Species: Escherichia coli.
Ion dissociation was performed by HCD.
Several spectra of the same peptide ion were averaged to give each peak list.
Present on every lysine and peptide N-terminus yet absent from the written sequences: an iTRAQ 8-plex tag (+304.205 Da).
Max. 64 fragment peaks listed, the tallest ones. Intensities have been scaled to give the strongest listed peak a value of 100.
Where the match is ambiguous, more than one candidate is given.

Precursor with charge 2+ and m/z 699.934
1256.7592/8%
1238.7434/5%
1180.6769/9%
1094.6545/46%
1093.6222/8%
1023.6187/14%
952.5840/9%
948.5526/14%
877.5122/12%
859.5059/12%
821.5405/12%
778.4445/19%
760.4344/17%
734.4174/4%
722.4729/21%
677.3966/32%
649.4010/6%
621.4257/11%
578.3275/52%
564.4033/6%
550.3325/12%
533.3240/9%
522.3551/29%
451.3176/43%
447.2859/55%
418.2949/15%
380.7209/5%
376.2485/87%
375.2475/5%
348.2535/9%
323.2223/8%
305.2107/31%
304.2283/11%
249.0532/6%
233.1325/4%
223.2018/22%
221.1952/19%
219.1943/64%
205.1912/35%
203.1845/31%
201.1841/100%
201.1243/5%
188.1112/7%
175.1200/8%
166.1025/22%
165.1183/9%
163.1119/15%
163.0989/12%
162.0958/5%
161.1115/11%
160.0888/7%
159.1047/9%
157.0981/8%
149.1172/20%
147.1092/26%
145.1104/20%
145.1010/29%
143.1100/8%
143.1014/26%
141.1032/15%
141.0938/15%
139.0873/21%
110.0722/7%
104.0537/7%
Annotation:
  376.25 b1
  447.29 b2
  578.33 b3
  451.32 y1
  677.40 b4
  305.21 cleaved tag
  522.36 y2
  722.47 y4
  778.44 b5
  760.43 b5-H2O
  1023.62 y7
  948.55 b7
  877.51 b6
  859.51 b6-H2O
  550.33 a3
  821.54 y5
  621.43 y3
  348.25 a1
  952.58 y6
  104.05 imm(M)
  649.40 a4
Sequences that fit:
#1 AAMVTVAK (99%)
Calculated monoisotopic mass: 1397.8526 Da; From protein: Protein GrpE (grpE, P09372); Location: 187-194; Species: Escherichia coli; Order taken from the database: none